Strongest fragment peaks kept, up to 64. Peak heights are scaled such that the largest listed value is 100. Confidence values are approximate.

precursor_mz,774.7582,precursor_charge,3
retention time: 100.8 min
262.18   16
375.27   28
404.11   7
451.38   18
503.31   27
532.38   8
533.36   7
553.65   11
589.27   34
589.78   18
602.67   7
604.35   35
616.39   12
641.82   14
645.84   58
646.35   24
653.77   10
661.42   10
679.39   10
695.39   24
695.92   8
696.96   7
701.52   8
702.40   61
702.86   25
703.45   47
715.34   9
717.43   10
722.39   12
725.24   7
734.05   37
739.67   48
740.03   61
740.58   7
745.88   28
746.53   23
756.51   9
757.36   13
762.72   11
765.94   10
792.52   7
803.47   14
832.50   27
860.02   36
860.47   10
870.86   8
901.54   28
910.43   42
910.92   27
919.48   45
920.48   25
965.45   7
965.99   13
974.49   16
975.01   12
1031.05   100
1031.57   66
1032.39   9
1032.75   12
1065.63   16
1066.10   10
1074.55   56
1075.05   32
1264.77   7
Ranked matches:
1. [+304.2071]-VQYPGAGEALLSDLTQLSR (prob. 99%)
Mods: a TMTpro tag on the N-terminus
Chemical formula: C96[13C]7H169N25[15N]2O33
Precursor mass error: -1.0 ppm
Share of listed intensity explained: 48%
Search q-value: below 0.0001
Protein's organism: Streptomyces formicae
Neutral mass: 2321.253 Da
Residues the ladder does not order: V1-Q2, G5-A9
Labelled peaks: 1031.05 b17 2+, 645.84 b10 2+, 1074.55 b18 2+, 919.48 y8, 910.43 b15 2+, 860.02 b14 2+, 604.35 y5, 589.27 b9 2+, 745.88 b12 2+, 375.27 y3, 901.54 b15-H2O 2+ or y8-H2O, 832.50 y7, 503.31 y4, 702.86 b11 2+, 695.39 b3, 974.49 b16 2+, 1065.63 b18-H2O 2+, 262.18 y2, 803.47 b13 2+, 765.94 y15 2+, 717.43 y6, 532.38 b2, 965.45 b16-H2O 2+, 792.52 b4

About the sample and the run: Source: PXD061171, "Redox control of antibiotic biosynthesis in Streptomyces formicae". Species of origin: Streptomyces formicae. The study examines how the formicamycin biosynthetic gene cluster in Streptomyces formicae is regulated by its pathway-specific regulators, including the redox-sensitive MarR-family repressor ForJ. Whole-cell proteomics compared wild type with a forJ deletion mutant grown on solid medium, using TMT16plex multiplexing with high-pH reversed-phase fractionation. Sample conditions: material: whole-cell biomass; medium: SFM agar; time: 5 days growth. The protease here was trypsin. MS instrument: Orbitrap Eclipse | fragmentation: CID. Low-resolution MS/MS; allow 0.5 m/z on fragment masses.